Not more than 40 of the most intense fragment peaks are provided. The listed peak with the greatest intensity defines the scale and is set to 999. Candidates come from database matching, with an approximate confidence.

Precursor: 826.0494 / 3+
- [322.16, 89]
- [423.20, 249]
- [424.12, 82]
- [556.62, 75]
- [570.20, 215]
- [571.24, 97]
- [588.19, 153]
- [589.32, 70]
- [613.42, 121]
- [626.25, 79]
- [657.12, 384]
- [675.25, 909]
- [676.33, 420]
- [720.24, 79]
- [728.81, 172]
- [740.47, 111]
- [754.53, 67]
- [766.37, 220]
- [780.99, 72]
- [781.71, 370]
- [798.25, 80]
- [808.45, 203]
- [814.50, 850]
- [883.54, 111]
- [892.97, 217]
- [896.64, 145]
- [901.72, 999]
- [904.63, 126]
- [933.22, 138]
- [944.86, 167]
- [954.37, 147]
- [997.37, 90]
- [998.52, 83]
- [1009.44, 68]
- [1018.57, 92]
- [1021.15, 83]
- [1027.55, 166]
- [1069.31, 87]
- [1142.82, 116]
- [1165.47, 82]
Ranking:
  [TMT6plex]-GTEASPPQNNSGSSS[Phospho]PVFTFR [strong]
  [TMT6plex]-GTEASPPQNNSGSS[Phospho]SPVFTFR [very weak]
Positional isomers that this scan does not fully resolve.
Modified residues: a TMT 6/10/11-plex tag on the N-terminus and phosphorylation on S15 | Elemental formula: C100[13C]4H160N28[15N]O39P | Calculated mass: 2475.1270 Da | Matched intensity: 66% | Cleavages seen: 11 of 20 | From protein: Calmodulin-regulated spectrin-associated protein 3 (CAMSAP3, Q9P1Y5) | Neutral mass: 2475.126 Da
Assignments, assuming the first:
* 901.72 = y16++
* 675.25 = b5
* 676.33 = b5 13C
* 657.12 = b11++
* 423.20 = y3
* 766.37 = y6
* 570.20 = y4
* 728.81 = b13++
* 944.86 = y17++ or b17-H2O++
* 1027.55 = b18++
* 588.19 = b4
* 954.37 = b17++
* 933.22 = y7
* 904.63 = b16++ or b17-H3PO4++
* 613.42 = b10++
* 740.47 = y13++
* 571.24 = y4 13C
* 1018.57 = b18-H2O++
* 997.37 = b8
* 322.16 = y2
* 424.12 = y3 13C
* 626.25 = y11++
* 589.32 = b4 13C
* 1009.44 = y9-H3PO4

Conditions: Material from Homo sapiens was analysed. Sample details: material: liver biopsy; clinical group: chronic hepatitis C virus infection; treatment: before and after direct-acting antiviral therapy mixed in TMT plex. Instrument | Orbitrap Fusion. Fragment tolerance: 0.5 m/z.